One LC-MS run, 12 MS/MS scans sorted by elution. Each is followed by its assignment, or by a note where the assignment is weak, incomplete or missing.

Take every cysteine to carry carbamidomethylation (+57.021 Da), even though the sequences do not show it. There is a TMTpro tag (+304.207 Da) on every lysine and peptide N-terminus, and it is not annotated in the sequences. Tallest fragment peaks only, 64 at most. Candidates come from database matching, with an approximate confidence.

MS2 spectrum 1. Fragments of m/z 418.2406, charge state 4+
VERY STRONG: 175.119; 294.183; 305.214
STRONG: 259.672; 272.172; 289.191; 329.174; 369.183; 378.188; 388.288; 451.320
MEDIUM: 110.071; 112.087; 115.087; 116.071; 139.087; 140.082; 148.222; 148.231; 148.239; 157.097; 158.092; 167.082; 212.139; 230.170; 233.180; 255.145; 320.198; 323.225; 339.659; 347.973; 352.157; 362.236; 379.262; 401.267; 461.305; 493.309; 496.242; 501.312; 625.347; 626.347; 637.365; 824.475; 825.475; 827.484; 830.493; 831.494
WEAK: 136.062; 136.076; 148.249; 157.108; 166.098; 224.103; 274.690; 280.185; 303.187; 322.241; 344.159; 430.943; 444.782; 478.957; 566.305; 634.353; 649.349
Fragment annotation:
175.119,y1
272.172,y2
401.267,y4(2+)
444.782,y5(2+)
493.309,y6(2+)
362.236,b1
259.672,b2(2+)
157.108,y1-18
158.092,y1-17
255.145,y2-17
501.312,b2-17
294.183,b3-98(2+)
112.087,immonium R-17
305.214,whole tag
Suggested sequence: GRS(ph)PSPKPR 0.98
PTMs: phosphorylation on S3 | Intensity explained: 39% | Backbone bonds with an ion: 7 of 8 | Order not fixed by the main ion series: P6-K7

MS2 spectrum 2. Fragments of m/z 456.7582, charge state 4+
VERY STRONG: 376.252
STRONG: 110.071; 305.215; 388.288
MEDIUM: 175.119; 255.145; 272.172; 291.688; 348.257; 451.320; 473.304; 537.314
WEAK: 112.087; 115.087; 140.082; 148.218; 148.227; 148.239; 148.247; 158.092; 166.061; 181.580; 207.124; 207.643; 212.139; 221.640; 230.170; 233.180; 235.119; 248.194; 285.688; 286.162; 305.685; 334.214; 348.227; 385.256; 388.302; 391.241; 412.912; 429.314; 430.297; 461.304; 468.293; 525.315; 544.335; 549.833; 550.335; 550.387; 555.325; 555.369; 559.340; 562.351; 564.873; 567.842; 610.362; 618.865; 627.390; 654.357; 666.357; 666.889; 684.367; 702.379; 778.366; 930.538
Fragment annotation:
175.119,y1
272.172,y2
385.256,y3
376.252,b1
473.304,b2
610.362,b3
305.685,b3(2+)
348.227,b4(3+)
391.241,b5(3+)
158.092,y1-17
255.145,y2-17
468.293,y4-98
555.325,y5-98
684.367,y6-98
348.257,a1
207.124,int PH-28
235.119,int PH
562.351,int KE
110.071,immonium H
112.087,immonium R-17
305.215,whole tag
Suggested sequence: APHKEST(ph)LPR 0.75; APHKES(ph)TLPR 0.20
The doubt is over which residue is modified.

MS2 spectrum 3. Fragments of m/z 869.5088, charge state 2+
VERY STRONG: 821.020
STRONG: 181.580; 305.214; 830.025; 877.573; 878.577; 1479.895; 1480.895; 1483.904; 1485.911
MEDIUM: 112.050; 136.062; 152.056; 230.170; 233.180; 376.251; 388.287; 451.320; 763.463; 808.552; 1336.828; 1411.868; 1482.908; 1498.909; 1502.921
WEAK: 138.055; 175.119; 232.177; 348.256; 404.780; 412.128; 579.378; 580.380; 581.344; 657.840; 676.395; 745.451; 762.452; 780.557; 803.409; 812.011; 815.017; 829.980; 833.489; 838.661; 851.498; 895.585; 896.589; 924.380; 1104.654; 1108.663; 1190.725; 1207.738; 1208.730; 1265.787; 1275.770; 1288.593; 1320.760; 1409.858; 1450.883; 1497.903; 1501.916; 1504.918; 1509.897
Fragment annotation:
451.320,y1
579.378,y2
763.463,y4
376.251,b1
808.552,b2
745.451,y4-18
877.573,b3-98
348.256,a1
780.557,a2
305.214,whole tag
878.577,b3-98 M+1
Suggested sequence: AKS(ph)PSQK 0.80; AKSPS(ph)QK 0.10
The doubt is over which residue is modified.

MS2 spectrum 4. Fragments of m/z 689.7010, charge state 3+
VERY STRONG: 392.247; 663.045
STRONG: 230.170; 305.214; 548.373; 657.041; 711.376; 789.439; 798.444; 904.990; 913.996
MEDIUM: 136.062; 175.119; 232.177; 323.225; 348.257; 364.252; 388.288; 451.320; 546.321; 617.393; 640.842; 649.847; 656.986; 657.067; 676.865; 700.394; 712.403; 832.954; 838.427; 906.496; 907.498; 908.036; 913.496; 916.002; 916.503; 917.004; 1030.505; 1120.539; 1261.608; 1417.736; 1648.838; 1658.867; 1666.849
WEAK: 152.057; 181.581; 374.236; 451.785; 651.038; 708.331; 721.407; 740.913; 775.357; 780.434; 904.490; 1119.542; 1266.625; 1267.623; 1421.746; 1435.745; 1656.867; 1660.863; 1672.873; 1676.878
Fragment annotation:
451.320,y1
548.373,y2
838.427,y13(2+)
392.247,b1
546.321,b3
700.394,b5
676.865,b11(2+)
617.393,y3-98
712.403,y11-98(2+)
740.913,y12-98(2+)
789.439,y13-98(2+)
1421.746,b12-98
711.376,b12-98(2+)
364.252,a1
657.041,p-98(3+)
305.214,whole tag
Suggested sequence: SPGPGPSQSPRS(ph)PK 0.99
PTMs: phosphorylation on S12 | Intensity explained: 39% | Backbone bonds with an ion: 6 of 13 | Order not fixed by the main ion series: P2-G3, P4-G5, P6-R11

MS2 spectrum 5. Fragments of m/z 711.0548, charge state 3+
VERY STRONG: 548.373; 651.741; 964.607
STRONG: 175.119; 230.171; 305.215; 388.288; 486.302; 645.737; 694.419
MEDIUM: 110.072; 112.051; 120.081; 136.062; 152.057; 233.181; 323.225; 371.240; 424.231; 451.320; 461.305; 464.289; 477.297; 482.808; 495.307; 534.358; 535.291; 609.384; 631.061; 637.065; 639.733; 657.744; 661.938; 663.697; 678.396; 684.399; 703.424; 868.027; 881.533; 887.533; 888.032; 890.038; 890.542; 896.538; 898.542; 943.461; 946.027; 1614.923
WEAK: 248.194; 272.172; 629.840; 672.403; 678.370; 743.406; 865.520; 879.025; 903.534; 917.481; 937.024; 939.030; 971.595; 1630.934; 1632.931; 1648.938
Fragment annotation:
451.320,y1
548.373,y2
535.291,y6(2+)
971.595,y6-98
486.302,y6-98(2+)
964.607,b4-98
482.808,b4-98(2+)
609.384,b6-98(2+)
743.406,b8-98(2+)
678.396,p-98(3+)
305.215,whole tag
Suggested sequence: TKGS(ph)PRTS(ph)PK 0.80; TKGS(ph)PRT(ph)SPK 0.05
The doubt is over which residue is modified.

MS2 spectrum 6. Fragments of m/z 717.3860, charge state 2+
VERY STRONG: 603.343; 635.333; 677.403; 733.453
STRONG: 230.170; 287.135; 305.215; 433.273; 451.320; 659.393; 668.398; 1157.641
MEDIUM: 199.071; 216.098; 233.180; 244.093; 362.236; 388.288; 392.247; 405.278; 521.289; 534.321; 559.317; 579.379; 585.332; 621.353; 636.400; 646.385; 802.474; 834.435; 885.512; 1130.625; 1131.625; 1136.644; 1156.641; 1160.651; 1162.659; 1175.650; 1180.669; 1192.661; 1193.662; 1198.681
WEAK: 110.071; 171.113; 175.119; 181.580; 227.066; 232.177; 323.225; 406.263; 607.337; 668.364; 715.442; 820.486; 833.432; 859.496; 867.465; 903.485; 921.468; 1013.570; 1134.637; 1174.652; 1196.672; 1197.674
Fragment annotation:
451.320,y1
579.379,y2
636.400,y3
733.453,y4
362.236,b1
433.273,b2
534.321,b3
715.442,y4-18
802.474,y5-98
603.343,b4-98
405.278,a2
668.398,p-98(2+)
305.215,whole tag
Suggested sequence: GATS(ph)PGQK 0.98
PTMs: phosphorylation on S4 | Intensity explained: 34% | Backbone bonds with an ion: 7 of 7 | Order not fixed by the main ion series: none

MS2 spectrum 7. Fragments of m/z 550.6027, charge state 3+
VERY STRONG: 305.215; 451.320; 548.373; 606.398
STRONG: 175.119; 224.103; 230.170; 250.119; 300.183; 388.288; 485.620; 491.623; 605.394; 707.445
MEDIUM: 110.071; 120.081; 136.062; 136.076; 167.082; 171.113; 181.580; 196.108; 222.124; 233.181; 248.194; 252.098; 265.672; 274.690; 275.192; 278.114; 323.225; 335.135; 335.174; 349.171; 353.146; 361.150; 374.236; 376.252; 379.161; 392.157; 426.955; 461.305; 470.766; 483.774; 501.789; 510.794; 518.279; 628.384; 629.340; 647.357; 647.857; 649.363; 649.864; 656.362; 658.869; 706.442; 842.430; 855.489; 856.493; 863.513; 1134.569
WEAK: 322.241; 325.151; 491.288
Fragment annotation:
451.320,y1
548.373,y2
274.690,y2(2+)
110.071,immonium H
305.215,whole tag
Suggested sequence: TQS(ph)PHS(ph)PK 0.60; T(ph)QS(ph)PHSPK 0.20; another sequence or form 0.20
The doubt is over which residue is modified.

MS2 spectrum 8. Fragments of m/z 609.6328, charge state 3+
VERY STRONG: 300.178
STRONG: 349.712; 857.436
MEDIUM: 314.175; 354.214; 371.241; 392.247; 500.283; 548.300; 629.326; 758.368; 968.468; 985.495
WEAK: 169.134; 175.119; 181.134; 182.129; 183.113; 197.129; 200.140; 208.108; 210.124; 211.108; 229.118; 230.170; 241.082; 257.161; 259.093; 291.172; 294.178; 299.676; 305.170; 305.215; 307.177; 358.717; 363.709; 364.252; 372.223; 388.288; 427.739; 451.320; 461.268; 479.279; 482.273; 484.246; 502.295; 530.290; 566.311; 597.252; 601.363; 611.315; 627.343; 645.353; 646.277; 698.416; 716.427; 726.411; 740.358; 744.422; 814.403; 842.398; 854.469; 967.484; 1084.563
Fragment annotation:
175.119,y1
371.241,y3
500.283,y4
629.326,y5
758.368,y6
857.436,y7
985.495,y8
1084.563,y9
392.247,b1
479.279,b2
646.277,b3
842.398,b5
257.161,y2-17
354.214,y3-17
482.273,y4-18
611.315,y5-18
740.358,y6-18
967.484,y8-18
968.468,y8-17
484.246,y8-18(2+)
461.268,b2-18
548.300,b3-98
645.353,b4-98
744.422,b5-98
364.252,a1
814.403,a5
169.134,int PV-28
197.129,int PV
211.108,int VE-18
229.118,int VE
241.082,int EE-18
259.093,int EE
305.215,whole tag
Suggested sequence: SSS(ph)PVQVEEEPVR 0.98
PTMs: phosphorylation on S3 | Intensity explained: 53% | Backbone bonds with an ion: 11 of 12 | Order not fixed by the main ion series: P11-V12

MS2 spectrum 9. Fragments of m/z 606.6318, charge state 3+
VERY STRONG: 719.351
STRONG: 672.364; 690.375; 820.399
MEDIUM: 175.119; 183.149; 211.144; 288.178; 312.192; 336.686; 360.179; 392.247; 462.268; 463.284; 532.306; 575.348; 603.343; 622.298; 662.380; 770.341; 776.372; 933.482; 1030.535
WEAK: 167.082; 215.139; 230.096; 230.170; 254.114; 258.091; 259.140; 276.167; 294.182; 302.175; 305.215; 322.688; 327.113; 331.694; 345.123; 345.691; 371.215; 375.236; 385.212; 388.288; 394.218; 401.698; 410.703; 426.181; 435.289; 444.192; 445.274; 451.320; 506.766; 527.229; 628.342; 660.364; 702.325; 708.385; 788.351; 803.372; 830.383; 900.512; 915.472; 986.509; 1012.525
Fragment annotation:
175.119,y1
276.167,y2
375.236,y3
462.268,y4
622.298,y5
719.351,y6
360.179,y6(2+)
820.399,y7
410.703,y7(2+)
933.482,y8
1030.535,y9
392.247,b1
463.284,b2
788.351,b5
259.140,y2-17
702.325,y6-17
803.372,y7-17
401.698,y7-18(2+)
915.472,y8-18
1012.525,y9-18
506.766,y9-18(2+)
445.274,b2-18
532.306,b3-98
603.343,b4-98
690.375,b5-98
770.341,b5-18
900.512,b7-98
435.289,a2
183.149,int PL-28
211.144,int PL
215.139,int LT
230.096,int PC-28
258.091,int PC
294.182,int PLT-18
312.192,int PLT
327.113,int PCS-18
345.123,int PCS
444.192,int PCSV
305.215,whole tag
Suggested sequence: SAS(ph)ASPLTPCSVTR 0.98
PTMs: phosphorylation on S3 | Intensity explained: 75% | Backbone bonds with an ion: 11 of 13 | Order not fixed by the main ion series: S3-S5

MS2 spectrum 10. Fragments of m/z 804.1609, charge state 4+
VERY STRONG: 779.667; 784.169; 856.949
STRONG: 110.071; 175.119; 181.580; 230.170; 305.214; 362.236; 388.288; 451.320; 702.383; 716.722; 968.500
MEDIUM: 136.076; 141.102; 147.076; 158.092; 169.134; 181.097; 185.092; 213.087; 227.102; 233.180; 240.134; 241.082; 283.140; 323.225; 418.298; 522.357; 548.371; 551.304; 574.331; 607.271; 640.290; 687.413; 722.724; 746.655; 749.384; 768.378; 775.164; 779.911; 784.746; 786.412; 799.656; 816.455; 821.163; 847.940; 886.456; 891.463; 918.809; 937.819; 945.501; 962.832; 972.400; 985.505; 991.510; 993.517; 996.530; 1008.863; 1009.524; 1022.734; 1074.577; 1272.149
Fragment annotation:
175.119,y1
574.331,y6
687.413,y7
816.455,y8
945.501,y9
551.304,y10(2+)
779.911,y14(2+)
856.949,y16(2+)
749.384,y20(3+)
362.236,b1
968.500,b7
158.092,y1-17
847.940,y16-18(2+)
891.463,y17-98(2+)
1074.577,y20-98(2+)
702.383,b11-98(2+)
779.667,p-98(4+)
799.656,p-18(4+)
607.271,int PPPEAD
305.214,whole tag
Suggested sequence: GPPPEADLPRS(ph)PGNLTEREELAGSLAR 0.90
PTMs: phosphorylation on S11 | Intensity explained: 39% | Backbone bonds with an ion: 10 of 26 | Order not fixed by the main ion series: P2-D7, L8-S11, P12-G13, N14-E17, A22-A26

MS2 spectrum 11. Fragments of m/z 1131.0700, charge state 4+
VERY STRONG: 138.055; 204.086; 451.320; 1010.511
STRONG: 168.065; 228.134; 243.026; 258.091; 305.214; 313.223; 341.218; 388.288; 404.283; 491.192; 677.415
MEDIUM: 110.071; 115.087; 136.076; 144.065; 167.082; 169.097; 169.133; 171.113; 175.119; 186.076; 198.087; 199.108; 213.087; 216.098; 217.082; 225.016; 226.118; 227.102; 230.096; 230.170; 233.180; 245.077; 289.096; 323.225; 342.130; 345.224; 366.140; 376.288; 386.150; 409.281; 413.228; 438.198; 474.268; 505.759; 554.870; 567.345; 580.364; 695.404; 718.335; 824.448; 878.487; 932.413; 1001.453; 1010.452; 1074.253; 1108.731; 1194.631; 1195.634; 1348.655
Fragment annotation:
451.320,y1
580.364,y2
677.415,y3
878.487,y6
1348.655,y10
404.283,b1
567.345,b2
695.404,b3
824.448,b4
1010.511,b6
1194.631,b8
376.288,a1
342.130,int PED
136.076,immonium Y
305.214,whole tag
1195.634,b8 M+1
Suggested sequence: VYQEEGLAAVCTPALRPPS(ph)PGPVLSQAPEDEGGSPEK 0.40; VYQEEGLAAVCT(ph)PALRPPSPGPVLSQAPEDEGGSPEK 0.35; VYQEEGLAAVCTPALRPPSPGPVLS(ph)QAPEDEGGSPEK 0.10
The doubt is over which residue is modified.

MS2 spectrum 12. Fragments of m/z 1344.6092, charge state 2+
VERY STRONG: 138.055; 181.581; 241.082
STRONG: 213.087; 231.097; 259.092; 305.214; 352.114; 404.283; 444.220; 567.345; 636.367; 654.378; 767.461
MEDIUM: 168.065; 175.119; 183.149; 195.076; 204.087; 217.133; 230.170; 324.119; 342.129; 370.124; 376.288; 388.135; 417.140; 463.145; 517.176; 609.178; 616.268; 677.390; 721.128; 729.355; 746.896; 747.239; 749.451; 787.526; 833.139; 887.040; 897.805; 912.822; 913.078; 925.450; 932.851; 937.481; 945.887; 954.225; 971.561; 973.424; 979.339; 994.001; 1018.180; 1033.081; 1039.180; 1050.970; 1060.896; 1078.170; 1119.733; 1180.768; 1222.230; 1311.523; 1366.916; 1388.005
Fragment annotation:
175.119,y1
404.283,b1
567.345,b2
636.367,b3-98
376.288,a1
305.214,whole tag
Suggested sequence: VYS(ph)EDETSRALDVPS(ph)DITAR 0.15; VYSEDETS(ph)RALDVPS(ph)DITAR 0.10; VYSEDET(ph)SRALDVPS(ph)DITAR 0.10; VYS(ph)EDETSRALDVPSDIT(ph)AR 0.05; another sequence or form 0.60
The doubt is over which residue is modified.

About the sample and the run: Sample organism: Homo sapiens. Experimental condition: material: cortical organoids. Enzymatic digestion was performed using trypsin. The instrument in this experiment was Orbitrap Fusion Lumos; ions were fragmented by HCD.